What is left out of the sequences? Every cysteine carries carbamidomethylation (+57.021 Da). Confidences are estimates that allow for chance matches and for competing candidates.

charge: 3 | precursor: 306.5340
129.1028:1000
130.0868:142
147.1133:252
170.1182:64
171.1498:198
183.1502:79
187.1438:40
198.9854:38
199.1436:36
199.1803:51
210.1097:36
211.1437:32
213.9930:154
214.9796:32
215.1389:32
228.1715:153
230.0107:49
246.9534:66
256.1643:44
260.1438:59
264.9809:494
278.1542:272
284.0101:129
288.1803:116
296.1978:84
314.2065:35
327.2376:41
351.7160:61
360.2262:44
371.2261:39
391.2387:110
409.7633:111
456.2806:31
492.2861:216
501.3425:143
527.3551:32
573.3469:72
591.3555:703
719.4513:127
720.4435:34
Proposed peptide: VVKVTIMK, probability 0.99
Chemical formula: C42H80N10O10S | Matched intensity: 70%
Assigned peaks: y1-H2O = 129.1028; y1-NH3 = 130.0868; y1 = 147.1133; a2 = 171.1498; internal TI-CO = 187.1438; b2 = 199.1436; internal TI = 215.1389; internal VK = 228.1715; y2-H2O = 260.1438; y2 = 278.1542; internal VTI-H2O = 296.1978; internal VTI = 314.2065; b3 = 327.2376; y6-NH3²⁺ = 351.7160; y6²⁺ = 360.2262; y3 = 391.2387; y7²⁺ = 409.7633; y4 = 492.2861; b5 = 527.3551; y5-H2O = 573.3469; y5 = 591.3555; y6 = 719.4513

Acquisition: Species: Homo sapiens. The digest was prepared with trypsin. The experiment used HCD for fragmentation.